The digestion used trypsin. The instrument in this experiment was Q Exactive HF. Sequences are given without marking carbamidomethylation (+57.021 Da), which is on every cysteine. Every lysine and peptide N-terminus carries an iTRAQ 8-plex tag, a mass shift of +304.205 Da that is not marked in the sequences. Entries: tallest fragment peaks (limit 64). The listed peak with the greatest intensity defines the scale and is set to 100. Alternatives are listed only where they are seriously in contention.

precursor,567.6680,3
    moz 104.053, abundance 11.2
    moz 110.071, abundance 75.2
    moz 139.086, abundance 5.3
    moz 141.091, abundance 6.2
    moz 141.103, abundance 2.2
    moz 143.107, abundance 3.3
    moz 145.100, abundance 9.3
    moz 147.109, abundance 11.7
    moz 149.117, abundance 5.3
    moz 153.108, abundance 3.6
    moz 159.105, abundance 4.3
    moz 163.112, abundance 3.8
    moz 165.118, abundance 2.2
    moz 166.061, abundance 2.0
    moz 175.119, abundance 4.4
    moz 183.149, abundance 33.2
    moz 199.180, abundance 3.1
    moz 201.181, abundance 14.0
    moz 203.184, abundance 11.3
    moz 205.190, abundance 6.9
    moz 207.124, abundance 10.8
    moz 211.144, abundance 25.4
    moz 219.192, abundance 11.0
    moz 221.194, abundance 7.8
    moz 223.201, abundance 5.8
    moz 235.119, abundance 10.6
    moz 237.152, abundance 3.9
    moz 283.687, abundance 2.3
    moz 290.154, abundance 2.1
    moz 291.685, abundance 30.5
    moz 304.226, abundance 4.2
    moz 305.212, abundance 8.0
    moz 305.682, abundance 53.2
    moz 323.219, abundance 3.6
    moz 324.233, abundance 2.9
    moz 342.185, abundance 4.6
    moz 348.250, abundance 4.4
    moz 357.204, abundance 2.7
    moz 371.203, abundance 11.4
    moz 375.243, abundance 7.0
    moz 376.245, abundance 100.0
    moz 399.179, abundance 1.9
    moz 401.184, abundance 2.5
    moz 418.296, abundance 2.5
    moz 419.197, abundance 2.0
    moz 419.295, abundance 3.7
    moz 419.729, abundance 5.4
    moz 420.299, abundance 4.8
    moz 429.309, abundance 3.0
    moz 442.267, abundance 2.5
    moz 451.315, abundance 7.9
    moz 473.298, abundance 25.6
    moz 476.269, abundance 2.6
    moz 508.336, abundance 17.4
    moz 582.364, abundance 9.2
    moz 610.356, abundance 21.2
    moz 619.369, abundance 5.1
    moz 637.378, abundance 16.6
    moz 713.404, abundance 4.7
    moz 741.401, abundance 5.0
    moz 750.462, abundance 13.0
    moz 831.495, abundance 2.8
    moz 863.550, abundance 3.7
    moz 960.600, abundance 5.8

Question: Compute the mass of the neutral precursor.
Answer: 1699.982 Da, found by subtracting 1.00728 from the m/z and multiplying the difference by 3.

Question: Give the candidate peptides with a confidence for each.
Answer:
#1 APHMPLIEGK, probability 99%

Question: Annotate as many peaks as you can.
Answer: 376.245 (b1), 110.071 (immonium H), 305.682 (b3++), 183.149 (internal PL-CO), 473.298 (b2), 211.144 (internal PL), 610.356 (b3), 508.336 (y2), 637.378 (y3), 750.462 (y4), 371.203 (b4++), 104.053 (immonium M), 207.124 (internal PH-CO), 235.119 (internal PH), 582.364 (a3), 305.212 (tag ion), 451.315 (y1), 960.600 (y6), 419.729 (b5++), 619.369 (y3-H2O), 741.401 (b4), 713.404 (a4), 342.185 (internal MPL), 348.250 (a1), 863.550 (y5), 476.269 (b6++)